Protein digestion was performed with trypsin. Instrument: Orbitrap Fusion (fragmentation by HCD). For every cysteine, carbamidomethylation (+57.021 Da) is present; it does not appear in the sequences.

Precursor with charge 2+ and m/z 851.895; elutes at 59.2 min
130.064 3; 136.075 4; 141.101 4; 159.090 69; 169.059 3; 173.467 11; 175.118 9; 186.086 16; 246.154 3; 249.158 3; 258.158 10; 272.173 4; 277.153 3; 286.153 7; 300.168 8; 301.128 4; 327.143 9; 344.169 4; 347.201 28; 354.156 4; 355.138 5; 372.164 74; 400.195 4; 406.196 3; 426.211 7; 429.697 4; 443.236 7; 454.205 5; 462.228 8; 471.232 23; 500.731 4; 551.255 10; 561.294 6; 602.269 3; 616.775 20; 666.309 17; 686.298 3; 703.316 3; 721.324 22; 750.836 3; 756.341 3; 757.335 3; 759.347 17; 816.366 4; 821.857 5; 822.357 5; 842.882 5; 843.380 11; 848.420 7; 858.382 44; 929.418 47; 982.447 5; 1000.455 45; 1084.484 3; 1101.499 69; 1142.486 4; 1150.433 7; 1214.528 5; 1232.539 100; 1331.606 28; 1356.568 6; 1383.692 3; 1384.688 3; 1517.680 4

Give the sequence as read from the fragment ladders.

The neutral mass calculated from the precursor m/z 851.895 and charge 2+ is 1701.775 Da.

y ions in order from the C-terminus, measured from water plus a proton (19.018):
y1 175.118: +156.100 = R
y2 246.154: +71.036 = A
y3 347.201: +101.047 = T
y4 462.228: +115.027 = D
y5 561.294: +99.066 = V
y6 721.324: +160.030 = C(+57.02)
y7 858.382: +137.058 = H
y8 929.418: +71.036 = A
y9 1000.455: +71.037 = A
y10 1101.499: +101.044 = T
y11 1232.539: +131.040 = M
y12 1331.606: +99.067 = V
y13 1517.680: +186.074 = W
Step from the last y ion to MH+: 185.10 = a gap consistent with G + K

b series, reading in from the N-terminus, initial value a proton (1.007):
b2 186.086: +185.079 = a gap consistent with A + N, or G + Q
b3 372.164: +186.078 = W
b4 471.232: +99.068 = V
b5 602.269: +131.037 = M
b6 703.316: +101.047 = T
b? 982.447: +279.131 = a gap, left open
b? 1142.486: +160.039 = C(+57.02)
b? 1356.568: +214.082 = a gap consistent with D + V
Between the last b ion and the whole peptide (MH+ - H2O): 328.20 = a gap, left open

What the steps support is [185.079 Da]WVMTAAHCVDTAR; they leave the rest open.

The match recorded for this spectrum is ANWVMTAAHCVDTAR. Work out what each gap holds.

AN weighs 185.080, for the gap of 185.079.
Peptide mass: 1701.772 Da (calculated).

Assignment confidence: very strong, 99%
Annotated peaks: imm W at 159.090 | b2-NH3 at 169.059 | y1 at 175.118 | b2 at 186.086 | y2 at 246.154 | int(WV-CO) at 258.158 | int(WV) at 286.153 | int(NW) at 301.128 | a3 at 344.169 | y3 at 347.201 | b3-H2O at 354.156 | b3-NH3 at 355.138 | b3 at 372.164 | int(NWV) at 400.195 | y7 2+ at 429.697 | a4 at 443.236 | b4-NH3 at 454.205 | y4 at 462.228 | b4 at 471.232 | y9 2+ at 500.731 | y10 2+ at 551.255 | y5 at 561.294 | b5 at 602.269 | y11 2+ at 616.775 | y12 2+ at 666.309 | b6-NH3 at 686.298 | b6 at 703.316 | y6 at 721.324 | y13-NH3 2+ at 750.836 | b7-H2O at 756.341 | b7-NH3 at 757.335 | y13 2+ at 759.347 | y14 2+ at 816.366 | p-H2O 2+ at 842.882 | p-NH3 2+ at 843.380 | y7 at 858.382 | y8 at 929.418 | b9 at 982.447 | y9 at 1000.455 | y10-NH3 at 1084.484 | y10 at 1101.499 | b10 at 1142.486 | y11-H2O at 1214.528 | y11 at 1232.539 | y12 at 1331.606 | b12 at 1356.568 | y13 at 1517.680